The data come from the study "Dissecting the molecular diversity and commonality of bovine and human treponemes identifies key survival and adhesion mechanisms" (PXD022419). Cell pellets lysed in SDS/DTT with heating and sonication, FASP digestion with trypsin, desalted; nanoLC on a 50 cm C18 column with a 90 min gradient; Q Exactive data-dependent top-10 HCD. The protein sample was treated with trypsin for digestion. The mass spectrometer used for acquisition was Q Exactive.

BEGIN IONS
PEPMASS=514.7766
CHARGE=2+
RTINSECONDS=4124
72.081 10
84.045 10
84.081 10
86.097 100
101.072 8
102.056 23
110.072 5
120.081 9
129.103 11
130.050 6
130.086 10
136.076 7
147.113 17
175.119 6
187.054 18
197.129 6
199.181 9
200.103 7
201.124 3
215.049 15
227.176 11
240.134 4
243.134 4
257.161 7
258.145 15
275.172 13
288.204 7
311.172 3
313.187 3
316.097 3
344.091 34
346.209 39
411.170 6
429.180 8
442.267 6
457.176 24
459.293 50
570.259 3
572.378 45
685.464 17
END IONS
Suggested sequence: C(pyrocam)AELLLAQK
Match confidence: favoured, 75%
Other candidates: n/a
Explained peaks: 84.045 (E-H2O immonium), 84.081 (K-NH3 immonium), 86.097 (L/I immonium), 101.072 (Q immonium), 102.056 (E immonium), 129.103 (y1-H2O), 130.086 (y1-NH3), 147.113 (y1), 187.054 (a2), 199.181 (internal LL-CO), 200.103 (internal AQ), 215.049 (b2), 227.176 (internal LL), 243.134 (internal EL), 257.161 (y2-H2O), 258.145 (y2-NH3), 275.172 (y2), 313.187 (internal LAQ), 316.097 (a3), 344.091 (b3), 346.209 (y3), 429.180 (a4), 442.267 (y4-NH3), 457.176 (b4), 459.293 (y4), 570.259 (b5), 572.378 (y5), 685.464 (y6)